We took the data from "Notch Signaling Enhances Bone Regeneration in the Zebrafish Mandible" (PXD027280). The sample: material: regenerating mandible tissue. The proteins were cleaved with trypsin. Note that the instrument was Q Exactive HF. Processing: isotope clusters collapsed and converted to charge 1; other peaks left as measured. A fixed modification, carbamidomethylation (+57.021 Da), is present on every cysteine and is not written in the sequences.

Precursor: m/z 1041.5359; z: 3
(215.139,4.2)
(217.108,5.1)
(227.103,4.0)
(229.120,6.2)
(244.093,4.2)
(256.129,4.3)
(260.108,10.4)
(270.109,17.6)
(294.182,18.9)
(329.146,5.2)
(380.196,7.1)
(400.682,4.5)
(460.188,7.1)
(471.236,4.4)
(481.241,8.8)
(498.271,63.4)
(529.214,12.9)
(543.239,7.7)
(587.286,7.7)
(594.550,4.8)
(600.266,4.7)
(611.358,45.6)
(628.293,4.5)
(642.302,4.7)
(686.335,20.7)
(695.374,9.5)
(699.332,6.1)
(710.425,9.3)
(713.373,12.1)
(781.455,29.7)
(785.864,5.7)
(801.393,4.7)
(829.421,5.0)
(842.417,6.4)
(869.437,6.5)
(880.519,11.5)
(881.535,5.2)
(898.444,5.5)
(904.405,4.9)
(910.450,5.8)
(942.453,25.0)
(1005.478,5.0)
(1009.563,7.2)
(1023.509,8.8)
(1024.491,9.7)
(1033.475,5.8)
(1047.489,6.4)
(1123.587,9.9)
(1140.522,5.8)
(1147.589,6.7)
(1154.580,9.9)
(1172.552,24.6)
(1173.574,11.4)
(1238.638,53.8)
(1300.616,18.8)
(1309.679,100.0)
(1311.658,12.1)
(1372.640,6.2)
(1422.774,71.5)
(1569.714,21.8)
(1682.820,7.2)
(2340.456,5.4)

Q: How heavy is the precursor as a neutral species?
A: From (m/z − 1.00728) × 3 we get 3121.586 Da.

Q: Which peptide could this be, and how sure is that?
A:
* TGPAATTLNDVMQAESIIADNEVAVIGFFK, 0.90

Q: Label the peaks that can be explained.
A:
1309.679	y12
1422.774	y13
498.271	y4
1238.638	y11
611.358	y5
781.455	y7
942.453	b10
1172.552	b12
1569.714	b16-H2O
294.182	y2
1300.616	b13
713.373	b8
880.519	y8
1024.491	b11-NH3
695.374	b8-H2O
710.425	y6
481.241	b6-H2O
1023.509	b11-H2O
1009.563	y9
1682.820	b17-H2O
380.196	b5-H2O
460.188	internal NDVM
229.120	internal EV
329.146	internal NDV
256.129	b3
244.093	internal NE
215.139	internal TL

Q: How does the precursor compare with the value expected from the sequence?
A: The error is +6.9 ppm relative to the theoretical m/z of 1041.5287.